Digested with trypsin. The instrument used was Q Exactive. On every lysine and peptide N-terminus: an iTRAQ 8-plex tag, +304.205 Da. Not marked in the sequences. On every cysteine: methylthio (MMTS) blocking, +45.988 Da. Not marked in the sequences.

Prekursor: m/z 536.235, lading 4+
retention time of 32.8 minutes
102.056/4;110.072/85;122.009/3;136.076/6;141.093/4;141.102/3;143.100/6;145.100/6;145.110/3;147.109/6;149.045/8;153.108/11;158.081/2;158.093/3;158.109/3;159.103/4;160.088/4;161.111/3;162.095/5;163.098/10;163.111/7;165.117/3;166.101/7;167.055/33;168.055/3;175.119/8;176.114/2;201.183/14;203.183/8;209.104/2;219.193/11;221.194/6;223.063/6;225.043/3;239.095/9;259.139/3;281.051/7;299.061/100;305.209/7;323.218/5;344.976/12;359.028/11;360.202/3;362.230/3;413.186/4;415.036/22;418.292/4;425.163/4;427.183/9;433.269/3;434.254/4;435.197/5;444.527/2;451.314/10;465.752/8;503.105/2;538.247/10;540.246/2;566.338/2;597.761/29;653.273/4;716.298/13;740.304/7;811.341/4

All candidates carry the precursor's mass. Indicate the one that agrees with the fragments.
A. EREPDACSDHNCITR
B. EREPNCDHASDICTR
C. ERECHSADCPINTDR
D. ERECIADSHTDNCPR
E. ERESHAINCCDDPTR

EREPNCDHASDICTR, labeled B. Matched b and y ions stand at 4 for A, 12 for B, 3 for C, 3 for D and 3 for E.

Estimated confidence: near certain
Peak identities:
175.119 y1
425.163 y3
538.247 y4
653.273 y5
740.304 y6
811.341 y7
434.254 b1
360.202 b3++
465.752 b5++
540.246 b6++
597.761 b7++
444.527 b8+++
158.093 y1-NH3
259.139 y2-NH3
102.056 imm(E)
110.072 imm(H)